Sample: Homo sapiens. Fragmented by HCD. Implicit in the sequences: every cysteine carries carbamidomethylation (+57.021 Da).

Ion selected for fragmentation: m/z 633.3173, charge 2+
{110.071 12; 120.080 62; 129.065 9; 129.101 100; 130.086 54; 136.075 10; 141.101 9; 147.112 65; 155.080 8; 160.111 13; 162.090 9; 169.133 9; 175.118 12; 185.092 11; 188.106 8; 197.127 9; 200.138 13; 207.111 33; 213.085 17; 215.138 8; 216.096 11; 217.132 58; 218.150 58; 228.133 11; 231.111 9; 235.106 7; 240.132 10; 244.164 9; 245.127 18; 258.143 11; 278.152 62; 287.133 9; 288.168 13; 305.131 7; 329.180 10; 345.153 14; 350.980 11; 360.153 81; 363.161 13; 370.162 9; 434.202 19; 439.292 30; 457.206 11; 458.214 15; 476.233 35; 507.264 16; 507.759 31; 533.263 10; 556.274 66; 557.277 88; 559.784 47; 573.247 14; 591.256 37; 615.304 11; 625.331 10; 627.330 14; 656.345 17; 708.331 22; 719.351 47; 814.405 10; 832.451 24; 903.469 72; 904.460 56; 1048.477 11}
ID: FSQALKDEEAK (0.99)
Mods: none; Calculated monoisotopic mass: 1264.6299 Da; Precursor error: -7.8 ppm; Matched intensity: 51%; Protein match: Coiled-coil domain-containing protein 89 (CCDC89, Q8N998); Position in protein: 165-175; Species: Homo sapiens; Measured neutral mass: 1264.620 Da
Labelled peaks: F immonium at 120.08; y1-18 at 129.10; y1-17 at 130.09; y1 at 147.11; y2-18 at 200.14; a2 at 207.11; SQ internal at 216.10; y2 at 218.15; b2 at 235.11; y5-18^2 at 287.13; y3-18 at 329.18; b3-18 at 345.15; b3 at 363.16; b4 at 434.20; y4-18 at 458.21; y4 at 476.23; y9-18^2 at 507.26; y9-17^2 at 507.76; y10^2 at 559.78; y5-18 at 573.25; y5 at 591.26; y6 at 719.35; y7 at 832.45; y8 at 903.47; b9 at 1048.48